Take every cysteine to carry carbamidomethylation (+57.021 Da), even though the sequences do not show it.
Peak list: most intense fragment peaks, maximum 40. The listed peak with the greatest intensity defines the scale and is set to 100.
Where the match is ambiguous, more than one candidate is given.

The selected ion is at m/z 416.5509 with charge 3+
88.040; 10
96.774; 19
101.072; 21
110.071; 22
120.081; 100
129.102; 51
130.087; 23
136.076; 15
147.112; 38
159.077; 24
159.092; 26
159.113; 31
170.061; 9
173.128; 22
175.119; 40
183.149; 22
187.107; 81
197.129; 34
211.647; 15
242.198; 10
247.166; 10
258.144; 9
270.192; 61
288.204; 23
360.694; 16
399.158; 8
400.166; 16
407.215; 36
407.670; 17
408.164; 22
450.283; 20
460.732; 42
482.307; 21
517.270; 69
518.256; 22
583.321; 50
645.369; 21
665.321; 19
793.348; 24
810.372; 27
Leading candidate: RLPTDFNEGAK, 90%
Modifications: none
Formula: C54H86N16O18
Calculated monoisotopic mass: 1246.6306 Da
Error: +0.2 ppm
Bonds covered: 4 of 10
Neutral mass: 1246.631 Da
Order not shown by the fragments: R1-L2, P3-D5, N7-A10
Peak assignments:
* 120.081 = imm F
* 270.192 = b2
* 129.102 = y1-H2O
* 583.321 = b5
* 175.119 = b3-H2O^2+
* 147.112 = y1
* 130.087 = y1-NH3
* 518.256 = y5
* 450.283 = b4-H2O
* 665.321 = y6
* 242.198 = a2
* 88.040 = imm D
* 258.144 = y3-NH3

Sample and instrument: The study's record names Escherichia coli and Bacillus subtilis subsp. subtilis 6051-HGW. Recorded for this sample: strain: K12; material: cells; medium: M9 minimal medium with glucose; treatment: glucose-2-13C labeling; dose: 0% 13C2 glucose (natural abundance). For digestion, trypsin was used. The fragmentation method was HCD, and the measurements were made on Q Exactive Plus.